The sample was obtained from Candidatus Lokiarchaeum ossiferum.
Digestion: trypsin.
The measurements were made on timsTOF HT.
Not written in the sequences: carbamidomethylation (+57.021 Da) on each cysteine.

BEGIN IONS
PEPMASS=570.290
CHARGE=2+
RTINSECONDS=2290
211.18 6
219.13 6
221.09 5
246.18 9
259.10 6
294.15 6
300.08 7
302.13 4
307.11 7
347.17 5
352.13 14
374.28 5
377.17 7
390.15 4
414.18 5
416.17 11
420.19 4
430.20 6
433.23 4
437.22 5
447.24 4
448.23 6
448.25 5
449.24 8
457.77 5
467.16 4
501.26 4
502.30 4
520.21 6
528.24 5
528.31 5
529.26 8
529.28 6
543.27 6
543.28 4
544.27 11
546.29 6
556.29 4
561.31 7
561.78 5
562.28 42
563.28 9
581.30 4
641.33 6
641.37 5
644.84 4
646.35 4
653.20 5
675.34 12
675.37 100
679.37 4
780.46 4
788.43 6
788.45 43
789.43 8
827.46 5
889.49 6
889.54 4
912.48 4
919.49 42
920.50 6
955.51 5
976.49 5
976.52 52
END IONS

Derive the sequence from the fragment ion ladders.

The precursor is at m/z 570.290, its charge is 2+, and its neutral mass is 1138.565 Da.

From a start of water plus a proton (19.018), the y ions read from the C-terminal end:
y2 246.18: +227.16 = a mass that would fit K + V
y4 448.25: +202.07 = a mass that would fit A + M, or D + S
y5 562.28: +114.03 = N
y6 675.37: +113.09 = L/I
y7 788.45: +113.08 = L/I
y8 919.49: +131.04 = M
y9 976.52: +57.03 = G
Whole peptide (MH+) minus the last y ion: 163.05 = Y

These steps get as far as YGMLLN<202.07><227.16>, leaving the gaps open. Mass does not tell L from I, so L stands for either.

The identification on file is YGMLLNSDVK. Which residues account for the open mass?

202.07: SD, 202.059 by calculation
227.16: VK, 227.163 by calculation
Whole peptide: calculated 1138.569 Da, measured 1138.565.

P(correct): 0.99
Peaks accounted for: y6 675.37, y9 976.52, y7 788.45, y5 562.28, y8 919.49, b3 352.13, y5-18 544.27, y2 246.18, internal LNSD 430.20, y4 448.25, parent-17(2+) 561.78